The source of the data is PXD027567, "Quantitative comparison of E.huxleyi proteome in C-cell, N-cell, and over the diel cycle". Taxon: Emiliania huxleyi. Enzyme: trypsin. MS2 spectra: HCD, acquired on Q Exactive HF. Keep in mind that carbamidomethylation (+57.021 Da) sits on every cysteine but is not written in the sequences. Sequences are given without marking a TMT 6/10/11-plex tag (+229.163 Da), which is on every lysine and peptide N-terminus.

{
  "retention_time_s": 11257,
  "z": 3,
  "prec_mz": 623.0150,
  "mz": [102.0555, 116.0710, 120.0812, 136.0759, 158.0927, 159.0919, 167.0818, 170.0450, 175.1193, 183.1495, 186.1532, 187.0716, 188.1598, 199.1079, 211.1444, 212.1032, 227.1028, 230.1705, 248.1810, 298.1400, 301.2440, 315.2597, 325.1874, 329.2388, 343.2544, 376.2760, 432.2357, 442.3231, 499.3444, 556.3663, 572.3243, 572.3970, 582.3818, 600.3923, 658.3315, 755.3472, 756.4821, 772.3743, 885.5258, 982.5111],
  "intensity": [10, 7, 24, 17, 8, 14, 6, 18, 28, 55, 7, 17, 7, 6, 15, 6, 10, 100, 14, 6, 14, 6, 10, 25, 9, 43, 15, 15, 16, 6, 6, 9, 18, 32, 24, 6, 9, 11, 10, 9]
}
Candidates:
1) LLGSVGEPINPEAWR [almost certain]
Theoretical neutral mass: 1866.0202 Da
Cleavages seen: 8 of 14
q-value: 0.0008
Source protein: Acetyl-coenzyme A synthetase (EMIHUDRAFT_451133, R1CA29)
Location: 431-445
Taxon: Emiliania huxleyi
Interpreted peaks: 175.1193 -> y1, 432.2357 -> y3, 658.3315 -> y5, 772.3743 -> y6, 982.5111 -> y8, 343.2544 -> b1, 600.3923 -> b4, 756.4821 -> b6, 885.5258 -> b7, 158.0927 -> y1-17, 755.3472 -> y6-17, 582.3818 -> b4-18, 315.2597 -> a1, 572.3970 -> a4, 298.1400 -> internal-PEA, 325.1874 -> internal-PIN, 102.0555 -> immonium E, 159.0919 -> immonium W, 230.1705 -> whole tag